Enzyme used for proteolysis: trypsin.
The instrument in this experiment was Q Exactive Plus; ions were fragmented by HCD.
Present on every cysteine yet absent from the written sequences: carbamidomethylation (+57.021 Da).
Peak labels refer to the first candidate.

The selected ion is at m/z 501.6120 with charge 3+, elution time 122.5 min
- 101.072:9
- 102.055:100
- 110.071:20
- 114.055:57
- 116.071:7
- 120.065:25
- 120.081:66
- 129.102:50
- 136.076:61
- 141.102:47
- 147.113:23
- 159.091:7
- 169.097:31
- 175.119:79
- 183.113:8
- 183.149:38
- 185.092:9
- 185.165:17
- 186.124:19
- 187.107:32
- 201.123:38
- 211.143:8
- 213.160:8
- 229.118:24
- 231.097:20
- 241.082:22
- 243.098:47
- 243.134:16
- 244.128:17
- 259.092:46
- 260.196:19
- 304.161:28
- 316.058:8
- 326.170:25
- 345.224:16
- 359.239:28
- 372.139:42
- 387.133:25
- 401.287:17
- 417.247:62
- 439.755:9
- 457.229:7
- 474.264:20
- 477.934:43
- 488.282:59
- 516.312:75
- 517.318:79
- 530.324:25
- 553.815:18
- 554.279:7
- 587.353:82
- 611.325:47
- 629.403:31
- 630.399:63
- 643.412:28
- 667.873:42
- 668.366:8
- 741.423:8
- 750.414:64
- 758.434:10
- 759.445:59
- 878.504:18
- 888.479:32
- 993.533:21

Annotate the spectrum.
y1 at 175.119, y3 at 359.239, y4 at 488.282, y5 at 587.353, y6 at 750.414, y7 at 878.504, y7++ at 439.755, y8 at 993.533, y9++ at 553.815, y10++ at 611.325, y11++ at 667.873, y12+++ at 477.934, b2 at 169.097, a2 at 141.102, int. PLD at 326.170, int. LDLD at 457.229, int. PLDLD at 554.279, immonium E at 102.055, immonium Y at 136.076

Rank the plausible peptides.
APLDLDKYVEIAR
ID confidence: firm, 99%